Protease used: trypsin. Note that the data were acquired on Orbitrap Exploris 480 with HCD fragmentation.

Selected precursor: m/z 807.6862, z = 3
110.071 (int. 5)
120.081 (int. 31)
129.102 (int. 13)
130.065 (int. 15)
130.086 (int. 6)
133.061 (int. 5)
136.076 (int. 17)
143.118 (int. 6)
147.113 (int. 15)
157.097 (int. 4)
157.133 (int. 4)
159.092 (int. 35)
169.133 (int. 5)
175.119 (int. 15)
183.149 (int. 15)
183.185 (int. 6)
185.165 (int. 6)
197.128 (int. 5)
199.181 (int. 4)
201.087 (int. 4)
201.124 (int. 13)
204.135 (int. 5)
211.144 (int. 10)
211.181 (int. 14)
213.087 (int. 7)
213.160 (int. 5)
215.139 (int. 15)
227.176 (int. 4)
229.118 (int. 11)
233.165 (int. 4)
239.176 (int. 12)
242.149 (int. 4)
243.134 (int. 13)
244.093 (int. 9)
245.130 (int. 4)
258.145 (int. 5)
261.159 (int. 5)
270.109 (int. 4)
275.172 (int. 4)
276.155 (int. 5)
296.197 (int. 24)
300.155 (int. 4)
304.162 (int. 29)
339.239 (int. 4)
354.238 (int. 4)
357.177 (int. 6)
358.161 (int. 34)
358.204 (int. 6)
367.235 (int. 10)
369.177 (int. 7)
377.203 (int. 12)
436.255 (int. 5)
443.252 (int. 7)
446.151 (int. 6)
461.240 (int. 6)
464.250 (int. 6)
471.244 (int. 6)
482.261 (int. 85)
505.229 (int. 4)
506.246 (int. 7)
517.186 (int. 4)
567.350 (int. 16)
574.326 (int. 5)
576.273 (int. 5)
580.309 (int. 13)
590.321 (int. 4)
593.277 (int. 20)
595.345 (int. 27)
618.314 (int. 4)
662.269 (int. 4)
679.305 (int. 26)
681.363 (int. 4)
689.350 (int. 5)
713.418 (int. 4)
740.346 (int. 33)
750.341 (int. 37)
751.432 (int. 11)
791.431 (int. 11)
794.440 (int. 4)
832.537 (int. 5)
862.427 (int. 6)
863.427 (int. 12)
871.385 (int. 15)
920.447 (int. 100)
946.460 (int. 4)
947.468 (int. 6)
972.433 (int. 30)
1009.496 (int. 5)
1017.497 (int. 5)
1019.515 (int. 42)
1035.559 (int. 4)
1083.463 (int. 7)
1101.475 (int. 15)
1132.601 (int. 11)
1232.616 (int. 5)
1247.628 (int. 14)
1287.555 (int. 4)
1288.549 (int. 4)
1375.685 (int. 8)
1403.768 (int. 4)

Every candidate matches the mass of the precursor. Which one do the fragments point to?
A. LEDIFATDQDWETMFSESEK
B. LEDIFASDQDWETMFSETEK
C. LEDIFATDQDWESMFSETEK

Answer: B (LEDIFASDQDWETMFSETEK).

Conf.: 0.99
Identified fragments: y1 = 147.11, y2 = 276.16, y3 = 377.20, y4 = 506.25, y5 = 593.28, y6 = 740.35, y7 = 871.39, y8 = 972.43, y9 = 1101.48, y10 = 1287.56, b2 = 243.13, b3 = 358.16, b4 = 471.24, b5 = 618.31, b6 = 689.35, y1-H2O = 129.10, y1-NH3 = 130.09, y2-H2O = 258.15, y9-H2O = 1083.46, a2 = 215.14, a4 = 443.25, a5 = 590.32, int. SDQD = 446.15, int. EDIF = 505.23, immonium F = 120.08, immonium W = 159.09, y10 isotope = 1288.55